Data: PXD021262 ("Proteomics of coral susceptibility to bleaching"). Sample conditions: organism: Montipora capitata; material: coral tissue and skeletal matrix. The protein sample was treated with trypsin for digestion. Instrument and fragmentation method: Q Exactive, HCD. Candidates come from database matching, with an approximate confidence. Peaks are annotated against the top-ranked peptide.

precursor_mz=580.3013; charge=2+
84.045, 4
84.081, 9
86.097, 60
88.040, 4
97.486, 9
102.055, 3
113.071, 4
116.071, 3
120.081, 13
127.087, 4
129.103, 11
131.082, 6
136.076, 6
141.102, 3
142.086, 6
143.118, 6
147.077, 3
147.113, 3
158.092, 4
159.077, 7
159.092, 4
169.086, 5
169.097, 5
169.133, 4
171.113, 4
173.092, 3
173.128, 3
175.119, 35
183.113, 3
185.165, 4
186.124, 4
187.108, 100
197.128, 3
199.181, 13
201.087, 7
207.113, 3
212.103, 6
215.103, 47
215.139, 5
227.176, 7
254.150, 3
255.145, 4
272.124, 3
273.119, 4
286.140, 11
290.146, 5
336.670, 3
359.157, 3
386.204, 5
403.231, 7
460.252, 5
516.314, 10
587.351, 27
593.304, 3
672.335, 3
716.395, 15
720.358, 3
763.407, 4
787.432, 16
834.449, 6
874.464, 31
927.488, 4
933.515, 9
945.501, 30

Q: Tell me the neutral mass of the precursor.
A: 1158.588 Da, obtained as 2 × (m/z − 1.00728).

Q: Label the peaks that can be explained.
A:
immonium E-H2O: 84.05
immonium L/I: 86.10
a1+: 88.04
immonium E: 102.06
int(AS-CO): 131.08
int(VA-CO): 143.12
y1-NH3+: 158.09
int(AS): 159.08
int(VA): 171.11
int(AE-CO): 173.09
y1+: 175.12
a2+: 187.11
int(LL-CO): 199.18
int(AE): 201.09
b2+: 215.10
int(LL): 227.18
int(AEA): 272.12
y2-NH3+: 273.12
b3+: 286.14
y2+: 290.15
int(ASAE): 359.16
y3-NH3+: 386.20
y3+: 403.23
y4+: 516.31
y5+: 587.35
y6+: 716.40
y7+: 787.43
y8+: 874.46
y9-H2O+: 927.49
y9+: 945.50

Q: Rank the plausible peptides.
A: DVASAEALLDR
Confidence in the match: very strong

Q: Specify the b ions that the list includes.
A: b2 and b3.

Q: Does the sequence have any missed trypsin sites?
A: No, none.